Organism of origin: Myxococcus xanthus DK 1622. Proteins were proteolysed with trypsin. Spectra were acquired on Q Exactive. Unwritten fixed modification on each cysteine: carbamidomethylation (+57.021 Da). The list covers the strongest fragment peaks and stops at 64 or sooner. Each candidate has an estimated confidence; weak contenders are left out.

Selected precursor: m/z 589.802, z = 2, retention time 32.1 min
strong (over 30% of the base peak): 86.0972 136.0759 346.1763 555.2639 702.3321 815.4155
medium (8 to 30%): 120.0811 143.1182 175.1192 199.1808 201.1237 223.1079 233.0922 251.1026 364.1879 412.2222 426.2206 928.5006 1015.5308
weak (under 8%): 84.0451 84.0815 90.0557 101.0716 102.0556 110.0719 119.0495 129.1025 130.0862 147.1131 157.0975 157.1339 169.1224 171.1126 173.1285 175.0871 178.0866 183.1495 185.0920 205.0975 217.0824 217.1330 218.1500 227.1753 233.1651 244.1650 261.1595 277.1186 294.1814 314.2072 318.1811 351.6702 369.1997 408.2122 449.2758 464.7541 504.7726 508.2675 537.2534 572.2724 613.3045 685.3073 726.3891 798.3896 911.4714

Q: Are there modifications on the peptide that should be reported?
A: The answer is no.

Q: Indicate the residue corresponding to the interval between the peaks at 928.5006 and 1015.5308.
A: The residue mass of serine (S) is 87.0320, which matches the gap of 87.0302.

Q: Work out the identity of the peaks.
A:
  86.0972 immonium L/I
  702.3321 y6
  136.0759 immonium Y
  815.4155 y7
  346.1763 b3-H2O
  555.2639 y5
  426.2206 y4
  251.1026 b2
  223.1079 a2
  175.1192 y1
  233.0922 b2-H2O
  928.5006 y8
  120.0811 immonium F
  199.1808 internal LL-CO
  1015.5308 y9
  364.1879 b3
  201.1237 internal SL
  173.1285 internal SL-CO
  227.1753 internal LL
  351.6702 y6²⁺
  314.2072 internal SLL
  233.1651 internal LF-CO
  408.2122 y7²⁺
  685.3073 y6-NH3
  84.0451 immonium E-H2O
  464.7541 y8²⁺
  110.0719 immonium H
  369.1997 y3
  537.2534 y5-H2O
  261.1595 internal LF
  277.1186 internal FE
  798.3896 y7-NH3
  508.2675 y9²⁺
  911.4714 y8-NH3
  102.0556 immonium E

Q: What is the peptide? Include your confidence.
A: YSLLFEGGHR
P(correct): 99%
Not ruled out: none found

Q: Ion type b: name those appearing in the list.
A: b2 and b3.

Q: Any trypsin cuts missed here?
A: Count: 0.

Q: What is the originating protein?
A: Lipoprotein (MXAN_4747, Q1D364), residues 400 to 409.

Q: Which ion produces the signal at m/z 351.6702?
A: Peak at m/z 351.6702, assigned y6²⁺: the last 6 residues (FEGGHR), charge 2+.